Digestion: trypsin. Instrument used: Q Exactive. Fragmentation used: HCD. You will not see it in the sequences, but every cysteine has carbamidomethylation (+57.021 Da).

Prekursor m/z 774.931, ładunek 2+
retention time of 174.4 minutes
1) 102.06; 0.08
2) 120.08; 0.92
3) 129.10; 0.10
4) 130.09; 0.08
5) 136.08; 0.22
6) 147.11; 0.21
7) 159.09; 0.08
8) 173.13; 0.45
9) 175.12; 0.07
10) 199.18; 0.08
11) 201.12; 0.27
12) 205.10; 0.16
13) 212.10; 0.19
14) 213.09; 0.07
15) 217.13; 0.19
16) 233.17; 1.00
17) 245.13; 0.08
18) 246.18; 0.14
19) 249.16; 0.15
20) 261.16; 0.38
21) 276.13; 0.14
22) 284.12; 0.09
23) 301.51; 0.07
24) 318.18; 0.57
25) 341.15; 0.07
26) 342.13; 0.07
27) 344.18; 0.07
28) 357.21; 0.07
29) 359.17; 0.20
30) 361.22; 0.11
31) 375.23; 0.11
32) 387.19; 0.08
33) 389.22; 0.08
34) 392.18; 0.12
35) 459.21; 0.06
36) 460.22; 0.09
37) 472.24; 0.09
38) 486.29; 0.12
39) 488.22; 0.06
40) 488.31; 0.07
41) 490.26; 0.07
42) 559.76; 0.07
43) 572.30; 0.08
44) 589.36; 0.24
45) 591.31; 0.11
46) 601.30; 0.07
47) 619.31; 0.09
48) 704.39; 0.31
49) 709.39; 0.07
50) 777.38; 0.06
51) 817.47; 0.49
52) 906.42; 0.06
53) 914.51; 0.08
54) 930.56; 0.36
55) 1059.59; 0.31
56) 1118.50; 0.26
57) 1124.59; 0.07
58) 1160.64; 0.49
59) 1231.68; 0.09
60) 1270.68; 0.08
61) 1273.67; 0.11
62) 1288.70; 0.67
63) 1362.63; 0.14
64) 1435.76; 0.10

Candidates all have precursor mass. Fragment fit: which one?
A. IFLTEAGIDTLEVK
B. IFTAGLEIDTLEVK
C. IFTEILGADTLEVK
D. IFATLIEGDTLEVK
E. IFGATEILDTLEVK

Answer: E, IFGATEILDTLEVK.

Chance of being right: 99%
Peaks accounted for: 102.06 -> E immonium; 120.08 -> F immonium; 129.10 -> y1-18; 130.09 -> y1-17; 147.11 -> y1; 205.10 -> int FG; 233.17 -> a2; 246.18 -> y2; 261.16 -> b2; 276.13 -> int FGA; 318.18 -> b3; 344.18 -> int TEI; 357.21 -> y3-18; 361.22 -> a4; 375.23 -> y3; 389.22 -> b4; 459.21 -> int DTLE; 488.31 -> y4; 589.36 -> y5; 601.30 -> b6-18; 619.31 -> b6; 704.39 -> y6; 709.39 -> y13-18(2+); 817.47 -> y7; 930.56 -> y8; 1059.59 -> y9; 1160.64 -> y10; 1231.68 -> y11; 1270.68 -> y12-18; 1288.70 -> y12; 1435.76 -> y13
Further peaks fit a co-eluting peptide: SLADLPNFTPFPDEWTVEDK/3 at m/z 774.37, with 201.12 -> b2; 387.19 -> b4; 490.26 -> y4; 777.38 -> y6; 906.42 -> y7; 1118.50 -> y9; 1362.63 -> y11